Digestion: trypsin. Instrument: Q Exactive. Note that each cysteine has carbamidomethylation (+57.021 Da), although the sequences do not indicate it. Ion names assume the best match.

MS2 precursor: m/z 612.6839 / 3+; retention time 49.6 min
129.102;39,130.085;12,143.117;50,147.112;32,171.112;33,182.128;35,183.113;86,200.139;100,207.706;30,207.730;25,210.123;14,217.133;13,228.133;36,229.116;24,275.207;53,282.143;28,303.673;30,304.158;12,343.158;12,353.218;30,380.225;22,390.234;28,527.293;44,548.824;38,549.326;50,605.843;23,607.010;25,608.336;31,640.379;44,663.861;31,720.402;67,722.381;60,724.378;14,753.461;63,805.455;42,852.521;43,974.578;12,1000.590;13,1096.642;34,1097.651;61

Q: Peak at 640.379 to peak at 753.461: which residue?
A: Observed difference: 113.082. Matching residue: leucine or isoleucine (L/I). Residue mass: 113.084.

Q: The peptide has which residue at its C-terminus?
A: Lysine (K).

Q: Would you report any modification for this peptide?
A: None to report.

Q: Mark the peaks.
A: 147.112 [y1 +K], 275.207 [y2 +K], 390.234 [y3 +D], 527.293 [y4 +H], 640.379 [y5 +L], 753.461 [y6 +L], 852.521 [y7 +V], 1096.642 [y9 +PF], 548.824 [y9++], 605.843 [y10++ +N], 228.133 [b2 +QV], 129.102 [y1-H2O], 130.085 [y1-NH3], 210.123 [b2-H2O], 282.143 [b3-NH3], 380.225 [b4-H2O], 608.336 [b6-H2O], 722.381 [b7-H2O], 200.139 [a2], 607.010 [precursor-NH3+++], 143.117 [int(VA-CO)], 171.112 [int(VA)], 229.116 [int(LD)], 343.158 [int(LDN)], 549.326 [y9++ M+1]

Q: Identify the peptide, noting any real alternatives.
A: QVAVLDNPFVLLHDKK 99%

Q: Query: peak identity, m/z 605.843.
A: At m/z 605.843 the ion is y10++, which denotes the last 10 residues (NPFVLLHDKK), charge 2+.

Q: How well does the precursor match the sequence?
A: Calc. m/z 612.6841, error -0.4 ppm.

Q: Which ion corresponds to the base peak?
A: Identity of m/z 200.139: a2 - the first 2 residues (QV), charge 1+, minus CO.

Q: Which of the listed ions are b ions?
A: b2.